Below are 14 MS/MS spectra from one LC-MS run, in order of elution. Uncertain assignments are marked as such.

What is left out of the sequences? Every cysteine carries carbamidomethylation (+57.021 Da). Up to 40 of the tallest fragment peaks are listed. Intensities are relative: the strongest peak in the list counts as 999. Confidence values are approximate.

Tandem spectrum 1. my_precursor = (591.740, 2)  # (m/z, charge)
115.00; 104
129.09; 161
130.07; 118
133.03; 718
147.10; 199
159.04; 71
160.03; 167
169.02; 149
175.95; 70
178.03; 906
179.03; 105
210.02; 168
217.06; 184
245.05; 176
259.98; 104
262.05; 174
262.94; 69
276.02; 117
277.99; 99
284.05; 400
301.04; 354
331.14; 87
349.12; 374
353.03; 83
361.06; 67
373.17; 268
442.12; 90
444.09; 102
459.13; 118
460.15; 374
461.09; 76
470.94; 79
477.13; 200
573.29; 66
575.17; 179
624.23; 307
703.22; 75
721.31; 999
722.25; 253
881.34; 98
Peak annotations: y1 +K = 147.10, y2 +D = 262.05, y3 +S = 349.12, y4 +Q = 477.13, y5 +F = 624.23, y6 +P = 721.31, y6^2 = 361.06, y7 +C = 881.34, y1-H2O = 129.09, y2-NH3 = 245.05, y3-H2O = 331.14, y4-H2O = 459.13, y4-NH3 = 460.15, y6-H2O = 703.22, b2-H2O = 169.02, b3-H2O = 284.05, b4-H2O = 444.09, a2 = 159.04, y4-NH3 M+1 = 461.09, y6 M+1 = 722.25
Suggested sequence: EGDCPFQSDK
Match confidence: firm, 99%
Alternative assignments: -
Modified residues: only the fixed ones
Theoretical neutral mass: 1181.4659 Da
Share of listed intensity explained: 52%
Order taken from the database: E1-D3

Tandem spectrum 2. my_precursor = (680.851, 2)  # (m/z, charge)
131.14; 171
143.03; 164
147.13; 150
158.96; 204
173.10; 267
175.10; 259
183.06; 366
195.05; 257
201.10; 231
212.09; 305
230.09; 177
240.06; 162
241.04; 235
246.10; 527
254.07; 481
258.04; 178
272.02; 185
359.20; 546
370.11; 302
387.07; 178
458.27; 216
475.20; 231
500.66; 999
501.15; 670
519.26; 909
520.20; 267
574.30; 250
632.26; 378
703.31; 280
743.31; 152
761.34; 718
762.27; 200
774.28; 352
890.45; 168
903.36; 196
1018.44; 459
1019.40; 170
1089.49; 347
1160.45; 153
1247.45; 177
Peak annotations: y1 +K = 147.13, y2 +V = 246.10, y4 +QT = 475.20, y5 +V = 574.30, y6 +E = 703.31, y7 +A = 774.28, y8 +E = 903.36, y9 +D = 1018.44, y10 +A = 1089.49, y11 +A = 1160.45, y12 +S = 1247.45, b2 +IS = 201.10, b3 +A = 272.02, b2-H2O = 183.06, b3-H2O = 254.07, a2 = 173.10, b5 or y4-NH3 = 458.27, y9 M+1 = 1019.40
Suggested sequence: ISAADEAEVQTVK
Match confidence: firm, 99%
Alternative assignments: -
Modified residues: none
Theoretical neutral mass: 1359.6882 Da
Share of listed intensity explained: 40%
Order taken from the database: Q10-T11

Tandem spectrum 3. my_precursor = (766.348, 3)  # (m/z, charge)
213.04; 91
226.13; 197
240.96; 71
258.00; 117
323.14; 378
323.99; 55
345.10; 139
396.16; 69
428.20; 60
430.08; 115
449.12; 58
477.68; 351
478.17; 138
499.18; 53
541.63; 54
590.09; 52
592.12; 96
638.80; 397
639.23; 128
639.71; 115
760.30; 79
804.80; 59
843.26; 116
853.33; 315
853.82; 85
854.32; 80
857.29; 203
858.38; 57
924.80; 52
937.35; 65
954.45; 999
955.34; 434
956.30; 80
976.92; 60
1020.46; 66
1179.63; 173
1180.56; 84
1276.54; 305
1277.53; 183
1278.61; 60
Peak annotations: y4 = 428.20, y5 +A = 499.18, y8 +PTC = 857.29, y9 +P = 954.45, y9^2 = 477.68, y10^2 +K = 541.63, y11 +P = 1179.63, y12 +P = 1276.54, y12^2 = 638.80, y15^2 +ATC = 804.80, y16^2 +P = 853.33, y18^2 +SC = 976.92, y19^2 +S = 1020.46, b2 +CP = 258.00, b3 +S = 345.10, b5 +SC = 592.12, y9-NH3 = 937.35, b8-H2O = 843.26, y8 M+1 = 858.38, y9 M+1 = 955.34, y11 M+1 = 1180.56, y12 M+1 = 1277.53
Suggested sequence: CPSSCPATCPPKPPTCAPGVR
Match confidence: firm, 99%
Alternative assignments: -
Modified residues: only the fixed ones
Theoretical neutral mass: 2296.0221 Da
Share of listed intensity explained: 70%
Order taken from the database: C1-P2, S4-C5, A7-C9, P14-C16, P18-R21

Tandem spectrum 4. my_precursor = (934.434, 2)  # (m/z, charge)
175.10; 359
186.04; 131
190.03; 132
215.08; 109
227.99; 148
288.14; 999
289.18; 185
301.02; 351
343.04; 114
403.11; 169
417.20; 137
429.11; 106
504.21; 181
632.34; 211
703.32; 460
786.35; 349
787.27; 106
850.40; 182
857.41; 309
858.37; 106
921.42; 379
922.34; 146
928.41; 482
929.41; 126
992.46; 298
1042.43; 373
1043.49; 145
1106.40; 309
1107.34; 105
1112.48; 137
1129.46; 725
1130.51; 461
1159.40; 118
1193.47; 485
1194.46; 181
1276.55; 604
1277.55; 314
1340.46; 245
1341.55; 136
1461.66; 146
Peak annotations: y1 +R = 175.10, y2 +I = 288.14, y3 +D = 403.11, y4 +T = 504.21, y5 +Q = 632.34, y6 +A = 703.32, y7 +M[+15.9949] = 850.40, y8 +A = 921.42, y9 +A = 992.46, y10 +N = 1106.40, y11 +S = 1193.47, y12 +F = 1340.46, b3 +GAV = 227.99, b4 +D = 343.04, y8 M+1 = 922.34, y10 M+1 = 1107.34, y11 M+1 = 1194.46, y12 M+1 = 1341.55
Suggested sequence: GAVDGQFSNAAM[+15.9949]AQTDIR
Match confidence: firm, 99%
Alternative assignments: -
Modified residues: oxidation on M12
Theoretical neutral mass: 1866.8530 Da
Share of listed intensity explained: 47%
Order taken from the database: G1-V3, G5-Q6

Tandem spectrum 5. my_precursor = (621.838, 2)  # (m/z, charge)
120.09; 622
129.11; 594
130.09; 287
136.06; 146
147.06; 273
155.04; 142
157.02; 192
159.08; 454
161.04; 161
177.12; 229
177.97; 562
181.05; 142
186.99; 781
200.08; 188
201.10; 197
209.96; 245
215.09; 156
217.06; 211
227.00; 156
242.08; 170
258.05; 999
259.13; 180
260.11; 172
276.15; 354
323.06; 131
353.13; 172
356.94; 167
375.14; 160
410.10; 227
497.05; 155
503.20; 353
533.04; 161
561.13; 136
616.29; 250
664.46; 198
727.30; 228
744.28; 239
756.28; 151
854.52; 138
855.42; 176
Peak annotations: y1 +K = 147.06, y2 +E = 276.15, y3 +V = 375.14, y5 +GA = 503.20, y6 +L = 616.29, y7 +Q = 744.28, b2 +DA = 186.99, b3 +A = 258.05, y1-H2O = 129.11, y7-NH3 = 727.30, y8-NH3 = 855.42, b4-H2O = 353.13, a2 = 159.08
Suggested sequence: DAALQQLGAVEK
Match confidence: firm, 99%
Alternative assignments: -
Modified residues: none
Theoretical neutral mass: 1241.6616 Da
Share of listed intensity explained: 47%
Order taken from the database: D1-A2, L4-Q5, G8-A9

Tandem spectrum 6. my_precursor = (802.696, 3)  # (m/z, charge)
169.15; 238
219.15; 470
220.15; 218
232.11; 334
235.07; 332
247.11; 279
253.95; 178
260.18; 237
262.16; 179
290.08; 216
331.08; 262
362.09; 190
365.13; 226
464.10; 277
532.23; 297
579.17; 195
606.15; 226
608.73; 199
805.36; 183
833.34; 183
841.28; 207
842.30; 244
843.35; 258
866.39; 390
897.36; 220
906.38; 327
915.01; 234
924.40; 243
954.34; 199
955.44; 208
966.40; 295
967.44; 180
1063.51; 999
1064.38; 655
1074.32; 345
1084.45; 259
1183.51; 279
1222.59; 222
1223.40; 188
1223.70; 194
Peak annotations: y2 +SR = 262.16, y4 +DS = 464.10, y9 = 966.40, y10 +P = 1063.51, y10^2 = 532.23, y20^2 = 1074.32, b2 +CV = 260.18, b11 = 1183.51, y3-H2O = 331.08, b17-H2O^2 = 906.38, a2 = 232.11, y15-NH3^2 or y15-H2O^2 = 833.34, y15^2 or b16-H2O^2 = 842.30, y9 M+1 = 967.44, y10 M+1 = 1064.38
Suggested sequence: CVPRPGGAVCECPGGFQLDSSR
Match confidence: good, 90%
Alternative assignments: -
Modified residues: only the fixed ones
Theoretical neutral mass: 2405.0675 Da
Share of listed intensity explained: 46%
Order taken from the database: C1-V2, P3-E11, G14-L18, D19-S20, S21-R22

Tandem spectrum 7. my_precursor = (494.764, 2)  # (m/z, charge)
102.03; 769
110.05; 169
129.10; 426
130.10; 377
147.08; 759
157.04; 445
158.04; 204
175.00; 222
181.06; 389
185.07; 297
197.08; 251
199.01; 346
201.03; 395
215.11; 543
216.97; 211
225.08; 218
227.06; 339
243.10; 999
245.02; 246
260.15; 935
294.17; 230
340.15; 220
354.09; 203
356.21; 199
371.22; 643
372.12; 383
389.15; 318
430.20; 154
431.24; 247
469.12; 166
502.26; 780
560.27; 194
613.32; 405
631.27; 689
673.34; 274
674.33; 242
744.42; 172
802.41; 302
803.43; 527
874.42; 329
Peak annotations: y1 +K = 147.08, y2 +L = 260.15, y3 +E = 389.15, y5 +LE = 631.27, y6 +L = 744.42, y7^2 +D = 430.20, b2 +ED = 245.02, y1-H2O = 129.10, b2-H2O = 227.06, b3-H2O = 340.15, a1 = 102.03, a2 = 216.97
Suggested sequence: EDLLEELK
Match confidence: fair, 75%
Alternative assignments: EDLELELK (speculative, 25%)
Two adjacent residues could be the other way round.

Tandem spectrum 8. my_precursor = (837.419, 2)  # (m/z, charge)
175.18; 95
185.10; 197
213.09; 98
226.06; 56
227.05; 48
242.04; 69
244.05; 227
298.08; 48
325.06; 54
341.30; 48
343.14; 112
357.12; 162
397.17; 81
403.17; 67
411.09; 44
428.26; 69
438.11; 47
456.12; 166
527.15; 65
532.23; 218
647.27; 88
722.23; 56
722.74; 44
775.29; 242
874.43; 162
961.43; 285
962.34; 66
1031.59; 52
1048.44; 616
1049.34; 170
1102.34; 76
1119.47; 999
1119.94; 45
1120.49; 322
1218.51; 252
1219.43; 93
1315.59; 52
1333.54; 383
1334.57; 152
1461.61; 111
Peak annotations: y1 +R = 175.18, y3 +VE = 403.17, y4 +E = 532.23, y5 +D = 647.27, y6 +Q = 775.29, y7 +V = 874.43, y8 +S = 961.43, y9 +S = 1048.44, y10 +A = 1119.47, y11 +V = 1218.51, y12 +D = 1333.54, y13 +Q = 1461.61, b2 +VL = 213.09, b3 +Q = 341.30, b4 +D = 456.12, y10-NH3 = 1102.34, y12-H2O = 1315.59, y13-H2O^2 = 722.23, b4-H2O = 438.11, a2 = 185.10, a4 = 428.26, a5 = 527.15, y8 M+1 = 962.34, y9 M+1 = 1049.34, y11 M+1 = 1219.43, y12 M+1 = 1334.57
Suggested sequence: VLQDVASSVQDEVER
Match confidence: firm, 99%
Alternative assignments: -
Modified residues: none
Theoretical neutral mass: 1672.8268 Da
Share of listed intensity explained: 78%
Order taken from the database: V1-L2, V13-E14

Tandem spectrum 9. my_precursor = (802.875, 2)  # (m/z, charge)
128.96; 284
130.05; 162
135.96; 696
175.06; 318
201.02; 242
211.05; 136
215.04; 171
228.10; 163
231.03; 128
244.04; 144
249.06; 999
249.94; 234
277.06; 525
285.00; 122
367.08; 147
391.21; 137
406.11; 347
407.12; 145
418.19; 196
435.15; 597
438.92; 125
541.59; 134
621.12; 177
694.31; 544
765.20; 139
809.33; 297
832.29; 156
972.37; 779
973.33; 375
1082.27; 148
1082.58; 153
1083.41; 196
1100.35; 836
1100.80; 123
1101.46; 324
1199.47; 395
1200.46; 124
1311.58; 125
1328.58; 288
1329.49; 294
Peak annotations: y1 +R = 175.06, y3 +PY = 435.15, y5 +CV = 694.31, y6 +D = 809.33, y7 +Y = 972.37, y8 +Q = 1100.35, y9 +V = 1199.47, y10 +E = 1328.58, b2 +YL = 277.06, b3 +E = 406.11, y3-NH3 = 418.19, y8-NH3 = 1083.41, y10-NH3 = 1311.58, a2 = 249.06, y7 M+1 = 973.33, y9 M+1 = 1200.46, y10 M+1 = 1329.49
Suggested sequence: YLEVQYDCVPYR
Match confidence: firm, 99%
Alternative assignments: -
Modified residues: only the fixed ones
Theoretical neutral mass: 1603.7341 Da
Share of listed intensity explained: 62%
Order taken from the database: Y1-L2, C8-V9, P10-Y11

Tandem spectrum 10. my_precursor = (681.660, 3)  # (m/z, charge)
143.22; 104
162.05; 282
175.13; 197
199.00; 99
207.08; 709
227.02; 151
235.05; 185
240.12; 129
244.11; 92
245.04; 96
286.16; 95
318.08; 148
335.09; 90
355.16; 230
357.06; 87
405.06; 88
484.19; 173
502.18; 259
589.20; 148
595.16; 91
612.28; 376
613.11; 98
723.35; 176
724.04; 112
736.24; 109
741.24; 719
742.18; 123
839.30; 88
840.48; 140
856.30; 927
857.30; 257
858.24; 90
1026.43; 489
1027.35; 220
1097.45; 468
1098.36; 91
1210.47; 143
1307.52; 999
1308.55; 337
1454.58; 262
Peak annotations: y1 +R = 175.13, y2 +C = 335.09, y4 +NY = 612.28, y5 +E = 741.24, y6 +D = 856.30, y8 +GL = 1026.43, y9 +A = 1097.45, y10 +L = 1210.47, y11 +P = 1307.52, y12 +F = 1454.58, b2 +FS = 235.05, b5 +PEK = 589.20, b6 +F = 736.24, y2-NH3 = 318.08, y4-NH3 = 595.16, y6-NH3 = 839.30, a2 = 207.08, y4 M+1 = 613.11, y5 M+1 = 742.18, y6 M+1 = 857.30, y8 M+1 = 1027.35, y9 M+1 = 1098.36, y11 M+1 = 1308.55
Suggested sequence: FSPEKFPLAGLDENYCR
Match confidence: firm, 99%
Alternative assignments: -
Modified residues: only the fixed ones
Theoretical neutral mass: 2041.9568 Da
Share of listed intensity explained: 75%
Order taken from the database: F1-S2, P3-K5, G10-L11, N14-Y15

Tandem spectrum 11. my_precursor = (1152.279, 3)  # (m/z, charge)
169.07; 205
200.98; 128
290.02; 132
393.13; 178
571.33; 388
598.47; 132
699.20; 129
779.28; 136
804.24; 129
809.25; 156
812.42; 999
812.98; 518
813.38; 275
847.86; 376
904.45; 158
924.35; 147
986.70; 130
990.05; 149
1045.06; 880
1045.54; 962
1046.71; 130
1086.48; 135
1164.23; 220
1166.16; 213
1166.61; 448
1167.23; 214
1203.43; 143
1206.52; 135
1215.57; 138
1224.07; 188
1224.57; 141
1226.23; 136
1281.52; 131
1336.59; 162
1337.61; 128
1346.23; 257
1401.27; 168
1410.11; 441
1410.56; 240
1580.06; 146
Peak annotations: y5 = 571.33, y15^2 = 812.42, y16^2 +A = 847.86, y17^2 +L = 904.45, y20^2 +PLA = 1045.54, y22^2 +LE = 1166.61, y24^2 +DD = 1281.52, y26^2 +EE = 1410.11, b2 +EA = 200.98, b24^2 = 1224.57, y26-H2O^2 = 1401.27
Suggested sequence: EAPAGPLEEDDLEPLALAPPPAPRPPQDLIGLR
Match confidence: good, 90%
Alternative assignments: -
Modified residues: none
Theoretical neutral mass: 3453.8144 Da
Share of listed intensity explained: 42%
Order taken from the database: E1-A2, P3-L7, L12-E13, P14-A16, P19-R24, P25-D28, L29-R33

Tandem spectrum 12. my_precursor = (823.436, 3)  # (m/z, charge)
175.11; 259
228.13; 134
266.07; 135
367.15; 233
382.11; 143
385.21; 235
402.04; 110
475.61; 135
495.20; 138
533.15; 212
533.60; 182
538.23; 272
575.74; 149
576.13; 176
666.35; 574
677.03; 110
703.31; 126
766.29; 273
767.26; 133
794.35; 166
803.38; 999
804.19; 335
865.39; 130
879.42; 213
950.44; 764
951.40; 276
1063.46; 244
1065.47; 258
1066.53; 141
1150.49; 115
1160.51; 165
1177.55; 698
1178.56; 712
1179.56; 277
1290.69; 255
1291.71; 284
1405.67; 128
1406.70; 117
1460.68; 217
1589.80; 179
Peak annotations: y1 +R = 175.11, y4 +YSI = 538.23, y5 +Q = 666.35, y6 +H = 803.38, y7 +F = 950.44, y7^2 = 475.61, y8 +I = 1063.46, y9 +N = 1177.55, y10 +I = 1290.69, y12 +GI = 1460.68, y13 +E = 1589.80, b3 +[+42.0106]-TKL = 385.21, b6 +EDH = 766.29, b7 +L = 879.42, b9 +EG = 1065.47, b9^2 = 533.15, b10 +I = 1178.56, b11 +I = 1291.71, b12 +N = 1405.67, b12^2 = 703.31, b3-H2O = 367.15, y9-NH3 or b10-H2O = 1160.51, b6 M+1 = 767.26, y6 M+1 = 804.19, y7 M+1 = 951.40, b9 M+1 = 1066.53, b10 M+1 = 1179.56, b12 M+1 = 1406.70
Suggested sequence: [+42.0106]-TKLEDHLEGIINIFHQYSIR
Match confidence: good, 90%
Alternative assignments: TK[+42.0106]LEDHLEGIINIFHQYSIR (speculative, 5%)
Too few site-determining ions to place the modification firmly.
Modified residues: acetylation on the N-terminus
Theoretical neutral mass: 2467.2860 Da
Share of listed intensity explained: 84%
Order taken from the database: T1-L3, E4-H6, Y17-I19

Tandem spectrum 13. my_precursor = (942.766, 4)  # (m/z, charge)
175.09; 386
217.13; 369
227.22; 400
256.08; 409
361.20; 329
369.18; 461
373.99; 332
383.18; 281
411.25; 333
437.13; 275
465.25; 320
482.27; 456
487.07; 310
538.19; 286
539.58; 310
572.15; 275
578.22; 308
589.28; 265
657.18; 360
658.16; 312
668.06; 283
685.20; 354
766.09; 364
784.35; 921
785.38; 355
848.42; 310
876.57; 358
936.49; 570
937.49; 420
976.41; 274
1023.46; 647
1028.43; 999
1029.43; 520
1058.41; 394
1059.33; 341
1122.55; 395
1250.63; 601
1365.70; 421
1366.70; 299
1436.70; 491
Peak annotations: y1 +R = 175.09, y3 +VS = 361.20, y5 +LD = 589.28, y8 +PHL = 936.49, y9 +S = 1023.46, y10 +V = 1122.55, y11 +Q = 1250.63, y12 +D = 1365.70, y13 +A = 1436.70, b2 +LL = 227.22, y5-NH3 = 572.15, y8 M+1 = 937.49, y12 M+1 = 1366.70
Suggested sequence: LLILAAPPVGNIGDCSVVSTIQLADQVSPHLLDVSR
Match confidence: good, 90%
Alternative assignments: -
Modified residues: only the fixed ones
Theoretical neutral mass: 3767.0291 Da
Share of listed intensity explained: 34%
Order taken from the database: I3-L23, P29-L31, L32-D33, V34-S35

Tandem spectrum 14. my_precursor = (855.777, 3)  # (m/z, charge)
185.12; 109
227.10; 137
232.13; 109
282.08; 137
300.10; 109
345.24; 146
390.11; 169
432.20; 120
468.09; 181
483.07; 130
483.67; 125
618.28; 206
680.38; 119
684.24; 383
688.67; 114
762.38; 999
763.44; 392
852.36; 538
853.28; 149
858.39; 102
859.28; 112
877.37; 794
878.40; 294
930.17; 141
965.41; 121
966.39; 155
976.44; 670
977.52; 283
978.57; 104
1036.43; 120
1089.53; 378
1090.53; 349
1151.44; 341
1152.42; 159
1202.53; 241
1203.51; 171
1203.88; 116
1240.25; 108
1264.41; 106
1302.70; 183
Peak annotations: y2 +GR = 232.13, y3 +I = 345.24, y4 +S = 432.20, y5 +W = 618.28, y7 +GS = 762.38, y8 +D = 877.37, y9 +V = 976.44, y10 +L = 1089.53, y11 +I = 1202.53, b5 = 684.24, b7 +PA = 852.36, b8 +I = 965.41, b9 +A = 1036.43, b10 +D = 1151.44, y8-H2O = 859.28, y7 M+1 = 763.44, b7 M+1 = 853.28, y8 M+1 = 878.40, y9 M+1 = 977.52, b10 M+1 = 1152.42, y11 M+1 = 1203.51
Suggested sequence: FFCQTPAIADIVILVDGSWSIGR
Match confidence: firm, 99%
Alternative assignments: -
Modified residues: only the fixed ones
Theoretical neutral mass: 2564.3097 Da
Share of listed intensity explained: 71%
Order taken from the database: F1-T5, P6-A7, I11-V12, G17-S18, G22-R23

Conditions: Protein cleavage by trypsin. Precursors were fragmented using HCD. The fragment scans are low resolution (about ±0.5 m/z).